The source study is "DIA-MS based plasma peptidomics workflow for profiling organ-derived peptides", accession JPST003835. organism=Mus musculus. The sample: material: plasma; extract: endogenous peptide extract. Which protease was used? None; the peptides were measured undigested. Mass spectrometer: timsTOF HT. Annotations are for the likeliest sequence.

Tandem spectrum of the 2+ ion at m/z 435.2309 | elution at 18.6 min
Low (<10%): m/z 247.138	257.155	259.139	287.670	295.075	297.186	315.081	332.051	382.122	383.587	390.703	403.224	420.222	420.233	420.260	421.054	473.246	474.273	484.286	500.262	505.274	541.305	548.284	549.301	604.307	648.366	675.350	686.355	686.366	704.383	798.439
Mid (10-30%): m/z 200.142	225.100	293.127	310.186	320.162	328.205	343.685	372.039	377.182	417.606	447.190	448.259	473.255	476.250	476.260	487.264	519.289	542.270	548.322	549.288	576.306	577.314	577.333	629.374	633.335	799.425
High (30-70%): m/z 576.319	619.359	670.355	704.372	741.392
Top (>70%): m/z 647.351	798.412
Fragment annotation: 670.355 [y6], 741.392 [y7 +A], 798.412 [y8 +G], 548.284 [b6], 647.351 [b7 +V], 704.372 [b8 +G], 310.186 [b4-18], 473.246 [b5-18], 686.366 [b8-18], 343.685 [b8-18^2], 619.359 [a7], 320.162 [int YGV], 377.182 [int YGVG], 420.222 [int GAKY]
Candidate: AGAKYGVGF, 99%
Modifications: none; Molecular formula: C41H60N10O11; Intensity explained: 44%; Bonds covered: 6 of 8; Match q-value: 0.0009; Protein: Aconitate hydratase, mitochondrial (Aco2, Q99KI0); Residues: 157-165; Taxon: Mus musculus; Residues the ladder does not order: K4-G6